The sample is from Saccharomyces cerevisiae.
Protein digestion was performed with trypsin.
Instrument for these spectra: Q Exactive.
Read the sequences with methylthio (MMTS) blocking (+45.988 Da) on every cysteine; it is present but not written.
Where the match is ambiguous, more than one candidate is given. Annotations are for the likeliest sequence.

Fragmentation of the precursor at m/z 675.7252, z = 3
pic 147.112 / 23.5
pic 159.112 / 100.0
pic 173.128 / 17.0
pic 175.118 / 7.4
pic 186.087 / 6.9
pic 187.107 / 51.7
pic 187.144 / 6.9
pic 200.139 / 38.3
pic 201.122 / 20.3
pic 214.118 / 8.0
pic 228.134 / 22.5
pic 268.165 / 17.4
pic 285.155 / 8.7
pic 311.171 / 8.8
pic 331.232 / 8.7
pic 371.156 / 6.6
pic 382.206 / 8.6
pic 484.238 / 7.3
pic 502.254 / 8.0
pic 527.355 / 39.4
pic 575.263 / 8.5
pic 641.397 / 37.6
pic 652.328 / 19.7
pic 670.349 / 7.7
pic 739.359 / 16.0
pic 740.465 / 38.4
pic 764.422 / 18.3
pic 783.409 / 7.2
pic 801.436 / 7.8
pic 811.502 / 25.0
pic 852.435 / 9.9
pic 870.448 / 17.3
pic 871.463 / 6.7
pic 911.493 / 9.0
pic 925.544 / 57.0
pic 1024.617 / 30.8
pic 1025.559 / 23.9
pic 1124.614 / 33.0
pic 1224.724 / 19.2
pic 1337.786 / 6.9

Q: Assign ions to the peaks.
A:
- y(1), 147.112
- a(2), 159.112
- internal-IS-28, 173.128
- internal-NA, 186.087
- b(2), 187.107
- internal-IS, 201.122
- internal-VN, 214.118
- internal-PVA, 268.165
- internal-VNA, 285.155
- internal-VNP, 311.171
- y(3), 331.232
- internal-AVNP, 382.206
- y(5), 527.355
- b(6), 575.263
- y(6), 641.397
- b(7)-18, 670.349
- y(7), 740.465
- b(8), 801.436
- y(8), 811.502
- b(9)-18, 870.448
- y(9), 925.544
- y(10), 1024.617
- y(12), 1224.724

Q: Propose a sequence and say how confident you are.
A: SVASETLISIVNAVNPVAIK
Estimated confidence: confident

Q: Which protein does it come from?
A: Elongation factor 3A (YEF3, P16521), residues 108 to 127.

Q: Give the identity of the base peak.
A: Peak m/z 159.112 -> a(2): the first 2 residues (SV), charge 1+, minus CO.